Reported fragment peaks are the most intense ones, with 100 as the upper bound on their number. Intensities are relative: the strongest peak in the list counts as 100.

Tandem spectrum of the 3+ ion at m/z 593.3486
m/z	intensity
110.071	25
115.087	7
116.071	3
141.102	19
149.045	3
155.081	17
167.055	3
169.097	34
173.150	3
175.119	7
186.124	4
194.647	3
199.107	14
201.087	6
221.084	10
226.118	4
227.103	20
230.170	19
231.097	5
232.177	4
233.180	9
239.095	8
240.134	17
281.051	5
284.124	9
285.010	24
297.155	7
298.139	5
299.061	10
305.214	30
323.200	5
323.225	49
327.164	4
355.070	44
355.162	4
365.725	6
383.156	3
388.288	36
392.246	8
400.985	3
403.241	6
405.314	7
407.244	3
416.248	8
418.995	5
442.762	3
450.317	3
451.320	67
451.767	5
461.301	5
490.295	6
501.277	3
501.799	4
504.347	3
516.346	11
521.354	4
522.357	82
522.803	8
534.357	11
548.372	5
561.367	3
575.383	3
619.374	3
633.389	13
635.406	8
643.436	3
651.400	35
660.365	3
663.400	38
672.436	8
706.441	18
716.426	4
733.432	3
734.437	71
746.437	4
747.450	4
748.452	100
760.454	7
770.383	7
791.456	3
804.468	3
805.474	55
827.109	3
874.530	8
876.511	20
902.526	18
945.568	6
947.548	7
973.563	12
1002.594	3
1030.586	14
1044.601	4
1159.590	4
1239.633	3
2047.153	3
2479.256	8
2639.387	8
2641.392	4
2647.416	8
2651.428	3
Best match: K(+304.21)TEAPAAGPEAK(+304.21) - highly likely
Theoretical neutral mass: 1777.0231 Da; Explained intensity: 66%; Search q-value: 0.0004; Protein match: Brain acid soluble protein 1 (Basp1, Q05175); Position in protein: 146-157; Precursor neutral mass: 1777.024 Da; Order taken from the database: K1-T2
Annotated peaks: internal-AP-CO = 141.102, internal-GP = 155.081, internal-AP = 169.097, internal-PE-CO = 199.107, internal-EA = 201.087, internal-AGP = 226.118, internal-PE = 227.103, internal-TE = 231.097, internal-APA = 240.134, internal-GPE = 284.124, internal-PAAG = 297.155, internal-EAP = 298.139, intact tag = 305.214, b3-H2O++ = 323.200, internal-AGPE = 355.162, y4-H2O++ = 365.725, y5++ = 403.241, a1 = 405.314, b5-H2O++ = 407.244, b5++ = 416.248, b6-H2O++ = 442.762, y1 = 451.320, b6++ = 451.767, y2-H2O = 504.347, b2-H2O = 516.346, y2 = 522.357, y8++ = 522.803, b2 = 534.357, y3-H2O = 633.389, a3 = 635.406, y3 = 651.400, b3 = 663.400, a4 = 706.441, b4-H2O = 716.426, b4 = 734.437, y4 = 748.452, y5 = 805.474, a6 = 874.530, y6 = 876.511, b6 = 902.526, a7 = 945.568, y7 = 947.548, b7 = 973.563, a8 = 1002.594, b8 = 1030.586, y8 = 1044.601

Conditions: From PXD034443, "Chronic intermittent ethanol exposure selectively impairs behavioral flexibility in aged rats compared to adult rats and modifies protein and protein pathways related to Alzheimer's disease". Taxon: Rattus norvegicus. Enzymatic digestion was performed using trypsin. Spectra from Q Exactive HF.